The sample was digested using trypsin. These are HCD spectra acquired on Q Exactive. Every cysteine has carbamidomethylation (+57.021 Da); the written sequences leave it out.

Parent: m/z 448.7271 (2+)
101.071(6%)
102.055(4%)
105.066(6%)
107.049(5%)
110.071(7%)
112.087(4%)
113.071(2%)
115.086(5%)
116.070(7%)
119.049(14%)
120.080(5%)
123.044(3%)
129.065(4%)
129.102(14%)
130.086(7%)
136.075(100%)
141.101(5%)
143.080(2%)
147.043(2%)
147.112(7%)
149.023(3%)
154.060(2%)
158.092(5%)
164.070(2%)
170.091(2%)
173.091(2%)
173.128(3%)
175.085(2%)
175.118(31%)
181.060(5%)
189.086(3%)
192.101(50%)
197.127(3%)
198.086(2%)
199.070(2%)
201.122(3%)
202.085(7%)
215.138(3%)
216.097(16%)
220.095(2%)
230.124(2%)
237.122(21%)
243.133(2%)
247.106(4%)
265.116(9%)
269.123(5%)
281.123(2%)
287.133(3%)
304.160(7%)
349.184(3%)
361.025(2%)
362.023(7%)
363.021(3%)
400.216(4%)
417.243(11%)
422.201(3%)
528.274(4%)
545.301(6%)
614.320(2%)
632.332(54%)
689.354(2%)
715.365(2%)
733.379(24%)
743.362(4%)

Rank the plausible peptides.
YTSQIER
Match probability: 99%

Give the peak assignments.
101.071 immonium Q, 102.055 immonium E, 112.087 immonium R-NH3, 136.075 immonium Y, 158.092 y1-NH3, 175.118 y1, 189.086 internal-TS, 198.086 internal-SQ-H2O, 215.138 internal-IE-CO, 216.097 internal-SQ, 237.122 a2, 243.133 internal-IE, 247.106 b2-H2O, 265.116 b2, 287.133 y2-NH3, 304.160 y2, 400.216 y3-NH3, 417.243 y3, 528.274 y4-NH3, 545.301 y4, 614.320 y5-H2O, 632.332 y5, 715.365 y6-H2O, 733.379 y6

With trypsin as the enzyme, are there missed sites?
There are none.

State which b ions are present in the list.
b2.